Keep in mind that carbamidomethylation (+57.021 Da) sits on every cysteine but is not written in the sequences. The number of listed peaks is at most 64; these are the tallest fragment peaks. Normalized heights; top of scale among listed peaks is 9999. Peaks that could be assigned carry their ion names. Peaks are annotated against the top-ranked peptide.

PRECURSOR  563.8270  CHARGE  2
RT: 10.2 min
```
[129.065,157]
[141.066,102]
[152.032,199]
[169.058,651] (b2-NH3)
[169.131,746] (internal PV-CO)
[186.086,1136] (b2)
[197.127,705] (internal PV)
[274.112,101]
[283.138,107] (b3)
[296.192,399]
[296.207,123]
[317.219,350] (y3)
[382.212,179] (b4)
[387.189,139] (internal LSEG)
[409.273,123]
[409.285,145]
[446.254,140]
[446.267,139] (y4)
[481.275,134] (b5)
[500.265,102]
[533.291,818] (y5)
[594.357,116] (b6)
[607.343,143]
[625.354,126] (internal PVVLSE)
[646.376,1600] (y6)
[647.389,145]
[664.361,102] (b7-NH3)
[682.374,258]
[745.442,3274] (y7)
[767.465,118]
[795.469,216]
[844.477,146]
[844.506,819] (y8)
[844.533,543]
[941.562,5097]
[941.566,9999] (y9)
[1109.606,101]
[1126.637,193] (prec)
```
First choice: GQPVVLSEGIK (very high, 99%)
Molecular formula: C50H87N13O16 | Theoretical neutral mass: 1125.6394 Da | Matched intensity: 72% | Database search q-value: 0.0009

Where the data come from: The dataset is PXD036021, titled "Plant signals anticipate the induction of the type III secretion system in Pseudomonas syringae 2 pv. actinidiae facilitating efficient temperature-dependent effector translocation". The analysed material came from Pseudomonas syringae. Digested with trypsin. The peptides were measured on TripleTOF 5600.